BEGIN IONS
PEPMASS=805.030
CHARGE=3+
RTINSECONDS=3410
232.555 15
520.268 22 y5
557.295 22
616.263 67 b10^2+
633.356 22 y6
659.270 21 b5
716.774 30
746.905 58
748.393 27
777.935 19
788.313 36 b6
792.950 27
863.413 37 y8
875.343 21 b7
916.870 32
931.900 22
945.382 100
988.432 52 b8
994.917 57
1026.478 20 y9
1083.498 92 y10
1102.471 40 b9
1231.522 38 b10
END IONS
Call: REDEEESLNEVGYDDIGGCRK
Conf.: very high, 99%
Formula: C97H153N29O41S
Intensity explained: 54%
Bonds covered: 11 of 20
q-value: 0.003
Source protein: Transitional endoplasmic reticulum ATPase (VCP, P55072)
Residues: 191-211
Taxon: Homo sapiens
Residues whose order the peaks leave open: R1-E5, G17-K21

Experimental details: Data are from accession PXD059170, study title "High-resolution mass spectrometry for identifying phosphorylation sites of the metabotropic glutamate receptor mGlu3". Species sampled: Homo sapiens. Conditions of this sample: strain: HEK293F; material: purified mGlu3-beta-arrestin1-scFv30 protein complex; genotype: co-expression of FLAG-mGlu3, beta-arrestin1-scFv30 and GRK2; medium: SMM293-TII expression medium; time: 48 h post-transfection; extract: Fe-NTA phosphopeptide enrichment of tryptic digest. Proteolysis was carried out with trypsin. The instrument was Orbitrap Fusion, and the fragmentation method was CID.